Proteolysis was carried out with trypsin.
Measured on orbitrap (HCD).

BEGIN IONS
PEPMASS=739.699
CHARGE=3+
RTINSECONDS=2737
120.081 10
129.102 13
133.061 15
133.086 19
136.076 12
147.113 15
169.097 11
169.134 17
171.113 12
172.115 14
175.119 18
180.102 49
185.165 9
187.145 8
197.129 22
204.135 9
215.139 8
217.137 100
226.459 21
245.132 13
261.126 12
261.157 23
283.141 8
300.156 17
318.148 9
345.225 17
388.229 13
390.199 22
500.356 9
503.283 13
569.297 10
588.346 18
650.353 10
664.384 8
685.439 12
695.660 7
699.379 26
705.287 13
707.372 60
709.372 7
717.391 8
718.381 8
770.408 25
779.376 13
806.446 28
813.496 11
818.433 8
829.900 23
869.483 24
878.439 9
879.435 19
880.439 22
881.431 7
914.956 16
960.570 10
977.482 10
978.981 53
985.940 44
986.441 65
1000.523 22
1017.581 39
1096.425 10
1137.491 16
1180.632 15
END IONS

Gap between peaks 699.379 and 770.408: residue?
The peaks are 71.029 apart, matching alanine (A) with residue mass 71.037.

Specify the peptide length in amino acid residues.
Its length is 22 residues.

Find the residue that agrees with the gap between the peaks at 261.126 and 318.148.
The observed gap, 57.022, agrees with the residue mass of glycine (G), 57.021.

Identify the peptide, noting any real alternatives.
LM[+15.9949]GAGITSDAFHMVAPAADGLR
Posterior probability: 0.99

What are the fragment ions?
* 120.081 = imm F
* 175.119 = y1
* 197.129 = b2-CH4SO
* 261.126 = b2
* 318.148 = b3
* 345.225 = y3
* 569.297 = y11++
* 699.379 = y7
* 770.408 = y8
* 779.376 = y15++
* 829.900 = y16++
* 869.483 = y9
* 914.956 = y18++
* 978.981 = y20++
* 1000.523 = y10